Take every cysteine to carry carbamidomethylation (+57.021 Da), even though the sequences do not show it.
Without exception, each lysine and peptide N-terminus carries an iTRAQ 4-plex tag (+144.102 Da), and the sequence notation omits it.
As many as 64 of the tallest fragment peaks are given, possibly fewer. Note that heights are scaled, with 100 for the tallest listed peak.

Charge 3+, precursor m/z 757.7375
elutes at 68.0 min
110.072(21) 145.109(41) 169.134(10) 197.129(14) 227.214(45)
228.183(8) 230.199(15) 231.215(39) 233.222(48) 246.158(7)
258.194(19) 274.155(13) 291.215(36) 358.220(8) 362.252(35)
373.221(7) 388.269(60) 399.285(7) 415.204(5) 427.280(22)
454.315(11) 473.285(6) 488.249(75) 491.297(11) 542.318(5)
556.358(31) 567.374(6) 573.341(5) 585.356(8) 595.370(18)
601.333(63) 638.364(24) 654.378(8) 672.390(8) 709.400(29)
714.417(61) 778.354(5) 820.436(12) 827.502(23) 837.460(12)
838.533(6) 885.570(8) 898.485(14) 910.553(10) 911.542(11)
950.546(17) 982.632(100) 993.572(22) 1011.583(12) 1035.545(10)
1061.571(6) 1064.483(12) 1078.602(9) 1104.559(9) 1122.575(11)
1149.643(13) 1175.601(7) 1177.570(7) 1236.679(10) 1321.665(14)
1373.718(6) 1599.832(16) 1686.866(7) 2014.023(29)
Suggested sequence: LPVMSPEHSAQLQAFEAK
Probability correct: 99%
Modifications: only the fixed ones | Mass error: -2.9 ppm | Intensity explained: 38% | Protein match: Glutamate--cysteine ligase (gshA, A0A1D3FNH4) | Location: 3-20 | Measured neutral mass: 2270.191 Da
Ions assigned:
145.109	intact tag
291.215	y1
362.252	y2
709.400	y5
2014.023	y17
638.364	y4
110.072	immonium H
258.194	b1
950.546	y7
1599.832	y13
230.199	a1
898.485	b7
1321.665	b11
1149.643	y9
837.460	y6
820.436	y6-17
491.297	y3
1122.575	b9
454.315	b3
1236.679	y10
1035.545	b8
1104.559	b9-18
1078.602	y8
654.378	b5-18
672.390	b5
585.356	b4
1686.866	y14
1175.601	b10-18
473.285	y3-18
1061.571	y8-17
415.204	int(PVMS)

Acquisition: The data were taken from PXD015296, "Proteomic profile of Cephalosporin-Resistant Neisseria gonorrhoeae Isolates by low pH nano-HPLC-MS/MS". Origin (species): Neisseria gonorrhoeae. Protease used: trypsin. Acquisition instrument: Q Exactive.